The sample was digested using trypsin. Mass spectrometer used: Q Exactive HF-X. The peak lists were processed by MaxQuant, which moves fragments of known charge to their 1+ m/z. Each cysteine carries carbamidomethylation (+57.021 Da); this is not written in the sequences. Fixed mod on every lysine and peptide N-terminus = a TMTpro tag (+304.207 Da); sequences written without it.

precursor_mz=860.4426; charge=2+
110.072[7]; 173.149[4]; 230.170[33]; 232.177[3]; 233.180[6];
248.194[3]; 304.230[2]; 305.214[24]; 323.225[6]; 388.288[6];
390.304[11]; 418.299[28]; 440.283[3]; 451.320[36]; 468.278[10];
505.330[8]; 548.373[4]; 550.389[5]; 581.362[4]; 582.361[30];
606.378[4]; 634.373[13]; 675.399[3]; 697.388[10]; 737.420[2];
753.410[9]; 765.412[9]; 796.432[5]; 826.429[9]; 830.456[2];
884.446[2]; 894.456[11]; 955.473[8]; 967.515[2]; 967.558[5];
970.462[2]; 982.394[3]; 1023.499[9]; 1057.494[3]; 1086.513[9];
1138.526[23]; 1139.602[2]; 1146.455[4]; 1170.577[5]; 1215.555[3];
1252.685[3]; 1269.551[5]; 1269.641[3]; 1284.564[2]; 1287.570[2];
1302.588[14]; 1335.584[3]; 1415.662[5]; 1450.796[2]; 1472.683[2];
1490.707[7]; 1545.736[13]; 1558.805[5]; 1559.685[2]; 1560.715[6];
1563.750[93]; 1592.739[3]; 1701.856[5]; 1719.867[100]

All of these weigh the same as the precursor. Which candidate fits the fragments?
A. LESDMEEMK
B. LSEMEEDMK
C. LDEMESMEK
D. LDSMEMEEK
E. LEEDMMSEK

Best fit: B
Per candidate, the matched b and y ions number 8 for A, 15 for B, 4 for C, 4 for D and 4 for E.

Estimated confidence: secure, 99%
Annotated peaks: {"305.21": "intact tag", "390.30": "a1", "418.30": "b1", "451.32": "y1", "505.33": "b2", "582.36": "y2", "606.38": "a3", "634.37": "b3", "697.39": "y3", "737.42": "a4", "765.41": "b4", "826.43": "y4", "894.46": "b5", "955.47": "y5", "1023.50": "b6", "1086.51": "y6", "1138.53": "b7", "1215.56": "y7", "1302.59": "y8"}